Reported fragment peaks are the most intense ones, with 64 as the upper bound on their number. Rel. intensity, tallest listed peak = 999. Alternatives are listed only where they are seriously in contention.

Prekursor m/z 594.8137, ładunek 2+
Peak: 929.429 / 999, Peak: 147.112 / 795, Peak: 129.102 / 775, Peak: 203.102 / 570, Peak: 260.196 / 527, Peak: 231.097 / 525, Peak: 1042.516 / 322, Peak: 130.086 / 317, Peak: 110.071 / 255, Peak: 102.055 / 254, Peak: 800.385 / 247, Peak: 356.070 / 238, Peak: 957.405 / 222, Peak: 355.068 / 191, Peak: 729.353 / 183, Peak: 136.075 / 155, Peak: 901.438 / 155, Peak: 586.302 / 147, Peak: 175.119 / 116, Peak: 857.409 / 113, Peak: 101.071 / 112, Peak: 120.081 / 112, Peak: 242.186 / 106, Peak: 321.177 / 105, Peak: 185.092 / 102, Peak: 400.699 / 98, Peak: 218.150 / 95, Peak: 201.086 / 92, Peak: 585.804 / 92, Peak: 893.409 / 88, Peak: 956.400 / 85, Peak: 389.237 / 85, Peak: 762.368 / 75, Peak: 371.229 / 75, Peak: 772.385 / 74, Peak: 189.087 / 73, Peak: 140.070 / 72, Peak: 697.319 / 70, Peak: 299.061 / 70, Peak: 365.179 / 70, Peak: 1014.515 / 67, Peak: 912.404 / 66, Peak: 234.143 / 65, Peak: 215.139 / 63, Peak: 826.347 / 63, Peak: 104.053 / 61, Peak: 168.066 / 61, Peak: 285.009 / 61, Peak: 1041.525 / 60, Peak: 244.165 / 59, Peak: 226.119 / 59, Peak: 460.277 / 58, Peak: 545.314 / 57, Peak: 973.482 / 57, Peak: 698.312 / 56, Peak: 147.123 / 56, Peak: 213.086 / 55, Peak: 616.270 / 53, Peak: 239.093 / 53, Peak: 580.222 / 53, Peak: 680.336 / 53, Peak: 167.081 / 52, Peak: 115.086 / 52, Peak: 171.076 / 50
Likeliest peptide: RDNETLAELK (confident, 99%)
Elemental formula: C49H85N15O19
Error: -1.5 ppm
Share of listed intensity explained: 66%
Bonds covered: 5 of 9
Protein: Tropomodulin-3 (TMOD3, Q9NYL9)
Residues: 280-289
Termini: one end was not made by the enzyme
Residues whose order the peaks leave open: R1-T5
Fragment matches:
Peak: 929.429 / 999 b(8), Peak: 147.112 / 795 y(1), Peak: 129.102 / 775 y(1)-H2O, Peak: 203.102 / 570 ET-CO internal, Peak: 260.196 / 527 y(2), Peak: 231.097 / 525 ET internal, Peak: 1042.516 / 322 b(9), Peak: 130.086 / 317 y(1)-NH3, Peak: 110.071 / 255 ?, Peak: 102.055 / 254 imm E, Peak: 800.385 / 247 b(7), Peak: 356.070 / 238 ?, Peak: 957.405 / 222 ?, Peak: 355.068 / 191 ?, Peak: 729.353 / 183 b(6), Peak: 136.075 / 155 ?, Peak: 901.438 / 155 a(8), Peak: 586.302 / 147 parent-NH3 2+, Peak: 175.119 / 116 ?, Peak: 857.409 / 113 ?, Peak: 101.071 / 112 ?, Peak: 120.081 / 112 ?, Peak: 242.186 / 106 y(2)-H2O, Peak: 321.177 / 105 ?, Peak: 185.092 / 102 ?, Peak: 400.699 / 98 b(7) 2+, Peak: 218.150 / 95 ?, Peak: 201.086 / 92 AE internal, Peak: 585.804 / 92 parent-H2O 2+, Peak: 893.409 / 88 ?, Peak: 956.400 / 85 ?, Peak: 389.237 / 85 y(3), Peak: 762.368 / 75 ?, Peak: 371.229 / 75 y(3)-H2O, Peak: 772.385 / 74 ?, Peak: 189.087 / 73 ?, Peak: 140.070 / 72 ?, Peak: 697.319 / 70 ?, Peak: 299.061 / 70 ?, Peak: 365.179 / 70 b(6) 2+, Peak: 1014.515 / 67 y(9)-H2O, Peak: 912.404 / 66 b(8)-NH3, Peak: 234.143 / 65 ?, Peak: 215.139 / 63 TL internal, Peak: 826.347 / 63 ?, Peak: 104.053 / 61 ?, Peak: 168.066 / 61 ?, Peak: 285.009 / 61 ?, Peak: 1041.525 / 60 ?, Peak: 244.165 / 59 ?, Peak: 226.119 / 59 ?, Peak: 460.277 / 58 y(4), Peak: 545.314 / 57 ?, Peak: 973.482 / 57 ?, Peak: 698.312 / 56 ?, Peak: 147.123 / 56 ?, Peak: 213.086 / 55 ET-H2O internal, Peak: 616.270 / 53 b(5), Peak: 239.093 / 53 ?, Peak: 580.222 / 53 ?, Peak: 680.336 / 53 ?, Peak: 167.081 / 52 ?, Peak: 115.086 / 52 ?, Peak: 171.076 / 50 ?

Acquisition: The origin of the sample is Homo sapiens. Recorded for this sample: material: cells; treatment: bait: FLAG-S-USP46; extract: tandem affinity purification (anti-FLAG then S-protein). The peptides result from digestion with trypsin. Acquisition: HCD on Q Exactive.